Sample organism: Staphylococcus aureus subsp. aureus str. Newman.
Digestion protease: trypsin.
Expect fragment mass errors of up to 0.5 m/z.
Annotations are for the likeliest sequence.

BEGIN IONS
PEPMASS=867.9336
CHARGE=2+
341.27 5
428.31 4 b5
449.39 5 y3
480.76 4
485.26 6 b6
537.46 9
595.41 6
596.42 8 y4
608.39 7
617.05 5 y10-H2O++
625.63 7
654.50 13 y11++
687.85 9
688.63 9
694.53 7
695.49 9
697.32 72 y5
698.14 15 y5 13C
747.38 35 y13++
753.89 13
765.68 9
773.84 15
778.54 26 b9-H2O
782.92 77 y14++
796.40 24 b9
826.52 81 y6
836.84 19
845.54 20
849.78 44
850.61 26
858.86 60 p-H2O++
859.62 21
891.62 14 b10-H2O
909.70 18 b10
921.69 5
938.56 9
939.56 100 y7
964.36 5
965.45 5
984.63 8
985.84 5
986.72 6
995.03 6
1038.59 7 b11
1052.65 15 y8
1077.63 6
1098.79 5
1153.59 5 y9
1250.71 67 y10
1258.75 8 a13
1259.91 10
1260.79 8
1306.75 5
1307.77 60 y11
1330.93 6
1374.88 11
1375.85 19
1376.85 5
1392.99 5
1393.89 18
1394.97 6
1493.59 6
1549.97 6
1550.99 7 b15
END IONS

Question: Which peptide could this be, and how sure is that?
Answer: AVAGEGPTLIETM[+15.9949]TYR[+10.0083] - 0.99